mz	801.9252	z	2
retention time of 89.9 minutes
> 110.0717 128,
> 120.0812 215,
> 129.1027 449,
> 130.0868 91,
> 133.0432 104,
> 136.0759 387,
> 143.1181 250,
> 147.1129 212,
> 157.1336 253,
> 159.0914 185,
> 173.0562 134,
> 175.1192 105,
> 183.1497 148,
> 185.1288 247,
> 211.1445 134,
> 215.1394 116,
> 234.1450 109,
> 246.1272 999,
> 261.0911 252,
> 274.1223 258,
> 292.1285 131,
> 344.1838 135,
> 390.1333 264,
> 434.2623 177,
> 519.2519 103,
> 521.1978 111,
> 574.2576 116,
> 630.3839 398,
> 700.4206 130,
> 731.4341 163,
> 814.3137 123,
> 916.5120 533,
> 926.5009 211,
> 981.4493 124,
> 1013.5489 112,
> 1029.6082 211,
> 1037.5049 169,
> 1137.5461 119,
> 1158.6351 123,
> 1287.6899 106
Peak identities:
147.11	y1
234.15	y2
434.26	y4
630.38	y6
731.43	y7
916.51	y9
1029.61	y10
1158.64	y11
1287.69	y12
185.13	b2
574.26	b5
129.10	y1-H2O
130.09	y1-NH3
157.13	a2
390.13	internal-MEE
Proposed sequence: AIMEEIGQTPVSLSK
Chance of being right: 0.99
Mods: none
Calculated monoisotopic mass: 1601.8335 Da
Error: +1.5 ppm
Intensity explained: 41%
Backbone bonds with an ion: 10 of 14
Precursor neutral mass: 1601.836 Da
Order not fixed by the main ion series: A1-I2, G7-Q8, P10-V11, S12-L13

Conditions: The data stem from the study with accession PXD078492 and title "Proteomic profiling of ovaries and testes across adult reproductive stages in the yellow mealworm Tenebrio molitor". The sample was sourced from Tenebrio molitor. The sample: material: ovary; time: 1 days post-eclosion. Proteins were proteolysed with trypsin. For these measurements the instrument was Q Exactive HF and fragmentation was done by HCD.